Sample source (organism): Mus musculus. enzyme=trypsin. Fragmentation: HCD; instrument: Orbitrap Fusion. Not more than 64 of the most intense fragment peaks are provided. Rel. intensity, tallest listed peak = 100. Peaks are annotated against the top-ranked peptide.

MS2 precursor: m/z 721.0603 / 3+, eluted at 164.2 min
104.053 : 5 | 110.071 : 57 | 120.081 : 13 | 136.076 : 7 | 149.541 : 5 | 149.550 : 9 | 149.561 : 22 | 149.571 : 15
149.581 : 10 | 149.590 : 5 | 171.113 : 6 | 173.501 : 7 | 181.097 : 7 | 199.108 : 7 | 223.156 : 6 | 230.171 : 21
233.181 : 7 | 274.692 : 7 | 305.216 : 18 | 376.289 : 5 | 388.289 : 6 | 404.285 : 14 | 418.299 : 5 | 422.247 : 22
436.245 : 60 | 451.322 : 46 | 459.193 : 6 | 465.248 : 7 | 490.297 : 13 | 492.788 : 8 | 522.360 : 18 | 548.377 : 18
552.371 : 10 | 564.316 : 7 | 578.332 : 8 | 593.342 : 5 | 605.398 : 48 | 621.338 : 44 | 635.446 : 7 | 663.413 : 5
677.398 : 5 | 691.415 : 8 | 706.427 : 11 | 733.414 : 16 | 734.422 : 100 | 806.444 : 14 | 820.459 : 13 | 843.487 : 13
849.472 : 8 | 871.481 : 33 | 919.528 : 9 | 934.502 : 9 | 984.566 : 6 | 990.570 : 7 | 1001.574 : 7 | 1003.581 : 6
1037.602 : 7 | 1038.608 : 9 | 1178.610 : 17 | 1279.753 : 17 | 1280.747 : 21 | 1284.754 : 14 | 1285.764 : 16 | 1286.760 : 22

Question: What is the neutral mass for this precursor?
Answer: First m/z − 1.00728, then × 3: 2160.159 Da.

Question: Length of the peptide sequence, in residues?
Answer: 14 residues.

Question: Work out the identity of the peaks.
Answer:
451.322	y1
548.377	y2
274.692	y2^2
605.398	y3
490.297	b2
621.338	b3
734.422	b4
871.481	b5
436.245	b5^2
984.566	b6
492.788	b6^2
593.342	a3
706.427	a4
843.487	a5
171.113	internal PT-28
181.097	internal PT-18
199.108	internal PT
459.193	internal PTME
104.053	M immonium
110.071	H immonium
305.216	tag ion

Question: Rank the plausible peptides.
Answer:
  [+304.2071]-GQMLHIPTMENGPK[+304.2071], fairly high
Likely also present: [+304.2071]-VC[+57.0215]LELAK[+304.2071] (2+, m/z 720.94): y2 522.360, b2 564.316, y3 635.446, b3 677.398, b4 806.444, b5 919.528, b6 990.570, y6 1037.602